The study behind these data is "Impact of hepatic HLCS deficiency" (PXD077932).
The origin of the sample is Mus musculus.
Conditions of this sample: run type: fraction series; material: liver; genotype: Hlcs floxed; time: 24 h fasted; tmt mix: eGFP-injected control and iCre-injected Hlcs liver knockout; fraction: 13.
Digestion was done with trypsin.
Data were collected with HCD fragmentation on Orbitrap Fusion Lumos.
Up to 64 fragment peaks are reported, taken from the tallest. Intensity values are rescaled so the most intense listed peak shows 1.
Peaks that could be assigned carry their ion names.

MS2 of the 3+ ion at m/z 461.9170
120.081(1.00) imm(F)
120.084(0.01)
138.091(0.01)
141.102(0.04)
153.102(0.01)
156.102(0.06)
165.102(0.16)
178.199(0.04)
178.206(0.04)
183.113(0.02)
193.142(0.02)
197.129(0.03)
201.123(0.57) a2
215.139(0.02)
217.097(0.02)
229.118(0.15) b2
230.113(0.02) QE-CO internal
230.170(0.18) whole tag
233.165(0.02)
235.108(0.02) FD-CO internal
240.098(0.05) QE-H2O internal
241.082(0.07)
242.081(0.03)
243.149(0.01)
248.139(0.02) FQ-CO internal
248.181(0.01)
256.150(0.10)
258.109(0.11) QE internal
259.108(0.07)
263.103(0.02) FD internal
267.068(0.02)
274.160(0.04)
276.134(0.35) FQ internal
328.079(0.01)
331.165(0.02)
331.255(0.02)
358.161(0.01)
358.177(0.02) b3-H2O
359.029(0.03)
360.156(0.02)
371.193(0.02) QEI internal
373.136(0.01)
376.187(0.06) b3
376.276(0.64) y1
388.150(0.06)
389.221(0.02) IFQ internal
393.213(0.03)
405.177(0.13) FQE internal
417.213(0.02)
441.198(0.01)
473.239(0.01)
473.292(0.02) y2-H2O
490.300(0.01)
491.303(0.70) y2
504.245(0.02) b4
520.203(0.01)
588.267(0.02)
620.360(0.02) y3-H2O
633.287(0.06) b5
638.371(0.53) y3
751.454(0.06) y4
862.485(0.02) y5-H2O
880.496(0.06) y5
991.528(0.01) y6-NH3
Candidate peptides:
- DIFQEIFDK(+229.16) (99%)
Formula: C62[13C]4H99N12[15N]O19 | Matched intensity: 81% | Bond coverage: 7 of 8 | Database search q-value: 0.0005 | Protein match: Isocitrate dehydrogenase [NADP], mitochondrial (Idh2, P54071) | Location: 264-272 | Species: Mus musculus | Residues whose order the peaks leave open: D1-I2